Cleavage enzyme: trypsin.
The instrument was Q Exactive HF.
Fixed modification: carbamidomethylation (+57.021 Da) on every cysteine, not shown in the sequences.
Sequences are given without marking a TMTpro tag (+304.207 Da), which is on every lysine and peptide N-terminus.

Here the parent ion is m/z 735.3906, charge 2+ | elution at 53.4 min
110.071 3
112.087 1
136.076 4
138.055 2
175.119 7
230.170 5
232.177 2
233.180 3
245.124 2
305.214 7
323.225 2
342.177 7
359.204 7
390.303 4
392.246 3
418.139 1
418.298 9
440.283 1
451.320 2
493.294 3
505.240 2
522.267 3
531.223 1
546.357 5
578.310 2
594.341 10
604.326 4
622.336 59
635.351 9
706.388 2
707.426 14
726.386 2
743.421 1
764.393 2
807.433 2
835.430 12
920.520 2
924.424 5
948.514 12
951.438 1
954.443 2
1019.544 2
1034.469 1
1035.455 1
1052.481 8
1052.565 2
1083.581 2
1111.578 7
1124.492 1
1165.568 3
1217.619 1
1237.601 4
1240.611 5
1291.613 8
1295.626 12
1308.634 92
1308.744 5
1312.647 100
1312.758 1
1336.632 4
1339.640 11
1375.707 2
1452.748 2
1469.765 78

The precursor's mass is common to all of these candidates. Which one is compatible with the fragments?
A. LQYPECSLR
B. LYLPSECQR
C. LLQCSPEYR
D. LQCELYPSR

Choice D (LQCELYPSR).

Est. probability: 99%
Interpreted peaks: 112.09 is immonium R-NH3, 136.08 is immonium Y, 175.12 is y1, 245.12 is y2-NH3, 305.21 is intact tag, 342.18 is y3-NH3, 359.20 is y3, 390.30 is a1, 418.30 is b1, 505.24 is y4-NH3, 522.27 is y4, 546.36 is b2, 635.35 is y5, 706.39 is b3, 726.39 is precursor-H2O^2, 764.39 is y6, 807.43 is a4, 835.43 is b4, 920.52 is a5, 924.42 is y7, 948.51 is b5, 1034.47 is y8-H2O, 1035.46 is y8-NH3, 1052.48 is y8, 1083.58 is a6, 1111.58 is b6, 1469.77 is precursor